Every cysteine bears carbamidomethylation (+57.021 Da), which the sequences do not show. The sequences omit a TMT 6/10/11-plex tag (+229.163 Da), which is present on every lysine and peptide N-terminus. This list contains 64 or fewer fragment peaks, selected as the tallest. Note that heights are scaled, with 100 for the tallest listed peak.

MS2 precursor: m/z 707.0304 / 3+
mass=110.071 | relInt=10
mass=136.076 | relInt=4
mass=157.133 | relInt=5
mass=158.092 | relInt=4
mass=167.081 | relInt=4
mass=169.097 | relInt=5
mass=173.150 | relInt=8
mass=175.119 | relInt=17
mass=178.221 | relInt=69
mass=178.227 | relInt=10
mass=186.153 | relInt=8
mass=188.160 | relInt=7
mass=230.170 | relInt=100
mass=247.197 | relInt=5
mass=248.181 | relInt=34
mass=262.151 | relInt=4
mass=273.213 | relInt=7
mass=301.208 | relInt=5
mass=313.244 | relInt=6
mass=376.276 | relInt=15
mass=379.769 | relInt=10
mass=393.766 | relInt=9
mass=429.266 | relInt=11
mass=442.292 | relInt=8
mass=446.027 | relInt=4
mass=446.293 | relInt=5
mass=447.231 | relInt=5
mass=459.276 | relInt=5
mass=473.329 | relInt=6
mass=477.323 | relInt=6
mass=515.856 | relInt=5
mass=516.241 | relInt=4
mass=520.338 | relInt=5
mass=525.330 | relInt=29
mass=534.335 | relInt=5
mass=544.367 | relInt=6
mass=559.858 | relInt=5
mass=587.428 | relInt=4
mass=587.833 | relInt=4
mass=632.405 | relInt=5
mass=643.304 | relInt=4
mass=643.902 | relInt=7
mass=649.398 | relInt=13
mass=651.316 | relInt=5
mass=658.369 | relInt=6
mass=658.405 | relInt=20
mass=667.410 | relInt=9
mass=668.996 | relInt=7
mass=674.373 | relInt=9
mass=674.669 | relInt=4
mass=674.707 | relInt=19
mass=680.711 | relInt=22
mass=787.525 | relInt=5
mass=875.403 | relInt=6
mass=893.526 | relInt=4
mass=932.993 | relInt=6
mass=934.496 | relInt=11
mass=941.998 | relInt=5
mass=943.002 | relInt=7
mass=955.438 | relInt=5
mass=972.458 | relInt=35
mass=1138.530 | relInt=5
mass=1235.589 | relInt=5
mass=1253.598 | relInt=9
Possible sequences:
  AQKPPS[+79.9663]PPAMENGTR (99%)
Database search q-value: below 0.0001 | Protein match: tRNA (guanine(26)-N(2))-dimethyltransferase (Trmt1, Q3TX08) | Position in protein: 30-44 | Observed mass: 2118.069 Da
Ion assignments: {"230.170": "cleaved tag", "972.458": "y9", "525.330": "b6-H3PO4²⁺", "674.707": "precursor-H3PO4³⁺ M+1", "175.119": "y1", "429.266": "b2", "674.373": "precursor-H3PO4³⁺", "393.766": "b3²⁺", "442.292": "b4²⁺", "273.213": "a1", "875.403": "y8", "301.208": "b1", "955.438": "y9-NH3", "1235.589": "y12-H3PO4", "1138.530": "y11-H3PO4", "447.231": "y4", "158.092": "y1-NH3"}

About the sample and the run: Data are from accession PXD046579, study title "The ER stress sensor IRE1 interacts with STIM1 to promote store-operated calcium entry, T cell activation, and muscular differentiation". This one is from Mus musculus. Phosphoproteomic comparison of IRE1 knockout mouse embryonic fibroblasts with knockout cells re-expressing HA-tagged IRE1, grown in 25 mM glucose medium. Biological replicates of both genotypes were TMT-labelled, pooled and analysed in a single multiplexed run after phosphopeptide enrichment. The sample: strain: mouse embryonic fibroblasts; material: cells; medium: 25 mM glucose medium; extract: Fe-NTA phosphopeptide enrichment; mixed genotypes: IRE1 knockout and IRE1 knockout with IRE1-HA re-expression. Protease for the digest: trypsin. Data were collected with HCD fragmentation on Orbitrap Fusion Lumos.